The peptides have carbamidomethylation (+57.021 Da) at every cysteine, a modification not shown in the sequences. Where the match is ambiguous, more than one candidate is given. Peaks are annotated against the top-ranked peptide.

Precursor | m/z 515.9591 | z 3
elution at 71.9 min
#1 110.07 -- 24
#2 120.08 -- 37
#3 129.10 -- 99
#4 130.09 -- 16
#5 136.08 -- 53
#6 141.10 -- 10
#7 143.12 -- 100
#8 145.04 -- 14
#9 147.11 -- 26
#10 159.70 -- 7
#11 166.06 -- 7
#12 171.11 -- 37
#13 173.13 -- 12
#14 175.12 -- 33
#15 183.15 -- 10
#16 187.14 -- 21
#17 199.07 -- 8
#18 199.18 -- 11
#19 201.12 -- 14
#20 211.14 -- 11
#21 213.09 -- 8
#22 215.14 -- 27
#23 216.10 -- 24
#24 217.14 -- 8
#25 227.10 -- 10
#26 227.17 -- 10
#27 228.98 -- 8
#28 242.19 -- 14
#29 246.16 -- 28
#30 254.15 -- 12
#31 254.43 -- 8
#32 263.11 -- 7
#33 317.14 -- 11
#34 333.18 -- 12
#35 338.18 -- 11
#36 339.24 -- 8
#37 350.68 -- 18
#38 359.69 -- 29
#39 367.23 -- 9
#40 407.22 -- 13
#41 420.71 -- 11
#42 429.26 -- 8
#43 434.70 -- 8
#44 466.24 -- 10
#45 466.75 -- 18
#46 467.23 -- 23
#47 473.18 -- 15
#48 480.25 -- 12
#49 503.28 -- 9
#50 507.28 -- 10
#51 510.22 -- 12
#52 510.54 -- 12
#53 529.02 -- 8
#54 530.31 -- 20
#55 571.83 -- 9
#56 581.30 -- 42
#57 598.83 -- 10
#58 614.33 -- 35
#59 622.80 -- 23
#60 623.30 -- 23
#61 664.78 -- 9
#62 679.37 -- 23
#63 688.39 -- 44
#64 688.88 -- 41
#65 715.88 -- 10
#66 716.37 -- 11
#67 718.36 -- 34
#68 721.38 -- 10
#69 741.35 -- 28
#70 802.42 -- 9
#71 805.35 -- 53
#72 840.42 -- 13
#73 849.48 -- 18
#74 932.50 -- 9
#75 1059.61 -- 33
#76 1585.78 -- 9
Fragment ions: Imm-F = 120.08 | y1-18 = 129.10 | y1-17 = 130.09 | a2 = 143.12 | y1 = 147.11 | b2 = 171.11 | b3-18 = 254.15 | int TNT = 317.14 | y3 = 333.18 | int PIK = 339.24 | y5 = 503.28 | y10^2 = 530.31 | y11-18^2 = 571.83 | b12-17^2 = 598.83 | b7-18 = 679.37 | y13^2 = 688.39 | y7 = 721.38 | y8 = 849.48 | y10 = 1059.61
First choice: AVTNTPIKFAGLGEK [confident]
Calculated monoisotopic mass: 1544.8562 Da | Precursor error: -0.5 ppm | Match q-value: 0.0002 | From protein: Signal recognition particle protein (ffh, A0ABN3Z955) | Position in protein: 265-279 | Protein's organism: Bacillus atrophaeus | Order not shown by the fragments: A1-V2, T3-T5, P6-I7, F9-A10, G11-L12, G13-E14

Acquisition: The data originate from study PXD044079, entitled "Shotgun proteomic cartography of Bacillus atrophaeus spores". Sample species: Bacillus atrophaeus ATCC 9372. Sample details: strain: ATCC 9372; material: spores; extract: SDS-PAGE single band, trypsin digest. The proteins underwent trypsin digestion. The instrument in this experiment was Q Exactive HF.